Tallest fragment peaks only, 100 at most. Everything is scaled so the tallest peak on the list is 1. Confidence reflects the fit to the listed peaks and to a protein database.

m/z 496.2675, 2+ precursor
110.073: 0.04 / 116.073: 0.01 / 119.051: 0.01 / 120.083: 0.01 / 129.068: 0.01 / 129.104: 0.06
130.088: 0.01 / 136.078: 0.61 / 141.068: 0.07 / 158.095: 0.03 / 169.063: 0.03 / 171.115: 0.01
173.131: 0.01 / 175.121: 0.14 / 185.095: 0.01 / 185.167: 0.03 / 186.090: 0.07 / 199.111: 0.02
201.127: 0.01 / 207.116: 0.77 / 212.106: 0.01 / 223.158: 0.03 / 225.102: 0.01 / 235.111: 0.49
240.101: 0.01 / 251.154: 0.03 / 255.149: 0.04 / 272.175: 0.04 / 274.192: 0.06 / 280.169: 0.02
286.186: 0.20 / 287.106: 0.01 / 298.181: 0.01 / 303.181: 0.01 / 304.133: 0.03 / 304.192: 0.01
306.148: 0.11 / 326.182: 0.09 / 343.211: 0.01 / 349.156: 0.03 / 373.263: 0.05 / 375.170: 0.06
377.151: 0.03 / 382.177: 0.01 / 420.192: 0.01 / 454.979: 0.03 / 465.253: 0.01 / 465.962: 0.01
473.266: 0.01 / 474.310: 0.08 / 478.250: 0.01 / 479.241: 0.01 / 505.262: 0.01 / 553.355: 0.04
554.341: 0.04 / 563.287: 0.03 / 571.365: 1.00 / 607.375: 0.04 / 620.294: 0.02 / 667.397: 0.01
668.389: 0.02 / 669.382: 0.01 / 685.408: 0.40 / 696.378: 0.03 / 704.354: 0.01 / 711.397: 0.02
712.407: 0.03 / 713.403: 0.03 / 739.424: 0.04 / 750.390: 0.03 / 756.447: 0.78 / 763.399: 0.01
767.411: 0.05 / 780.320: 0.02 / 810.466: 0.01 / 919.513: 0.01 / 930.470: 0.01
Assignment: AYANPTVVR picked at isotope +1
Est. probability: 0.90
Runners-up: -
Monoisotopic mass: 989.5294 Da
Matched intensity: 81%
Backbone bonds with an ion: 8 of 8
From protein: F-box only protein 11 (FBXO11, Q86XK2)
Measured neutral mass: 990.520 Da (M+1 peak)
Residues whose order the peaks leave open: none
Peaks accounted for: 571.37 = y5, 756.45 = y7, 207.12 = a2, 136.08 = Imm-Y, 235.11 = b2, 685.41 = y6, 286.19 = y5 2+, 175.12 = y1, 306.15 = b3, 474.31 = y4, 186.09 = int AN, 274.19 = y2, 373.26 = y3, 554.34 = y5-NH3, 553.36 = y5-H2O, 739.42 = y7-NH3, 158.10 = y1-NH3, 349.16 = int YAN, 280.17 = int PTV-H2O, 199.11 = int PT, 298.18 = int PTV, 212.11 = int NP, 919.51 = y8, 171.12 = int PT-CO, 343.21 = y6 2+, 420.19 = b4, 667.40 = y6-H2O, 173.13 = int TV-CO, 201.13 = int TV

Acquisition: The origin of the sample is Homo sapiens. The digestion used trypsin. The fragmentation method was HCD.